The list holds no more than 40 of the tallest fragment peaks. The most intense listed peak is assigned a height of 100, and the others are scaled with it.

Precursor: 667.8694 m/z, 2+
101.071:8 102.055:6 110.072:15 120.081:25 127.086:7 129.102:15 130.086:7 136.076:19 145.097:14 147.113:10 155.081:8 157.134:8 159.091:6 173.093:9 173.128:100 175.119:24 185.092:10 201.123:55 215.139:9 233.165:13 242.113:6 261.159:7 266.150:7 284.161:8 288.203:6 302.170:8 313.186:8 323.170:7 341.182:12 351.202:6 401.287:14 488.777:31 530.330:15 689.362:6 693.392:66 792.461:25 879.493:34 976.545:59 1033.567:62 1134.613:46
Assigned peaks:
- 175.12: y1 +R
- 288.20: y2 +I
- 401.29: y3 +L
- 530.33: y4 +E
- 693.39: y5 +Y
- 792.46: y6 +V
- 879.49: y7 +S
- 976.55: y8 +P
- 488.78: y8^2+
- 1033.57: y9 +G
- 1134.61: y10 +T
- 201.12: b2 +SL
- 302.17: b3 +T
- 284.16: b3-18
- 341.18: b4-18
- 173.13: a2
- 127.09: internal-GP-28
- 155.08: internal-GP
- 185.09: internal-PS
- 215.14: internal-LT
- 242.11: internal-GPS
- 102.06: immonium E
- 136.08: immonium Y
Sequence: SLTGPSVYELIR
Conf.: secure, 99%
Modified residues: none
Molecular formula: C60H99N15O19
Precursor mass error: +0.1 ppm
From protein: Glutamine amidotransferase-like class 1 domain-containing protein 1 (Gatd1, Q8BFQ8)
Protein's organism: Mus musculus
Peptide ends: one end was not made by the enzyme

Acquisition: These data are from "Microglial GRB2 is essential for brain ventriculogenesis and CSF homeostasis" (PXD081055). Sample origin: Mus musculus. Sample details: material: whole brain; genotype: wild type (Grb2 fl/fl control). The proteins underwent trypsin digestion. The instrument in this experiment was Q Exactive Plus; ions were fragmented by HCD.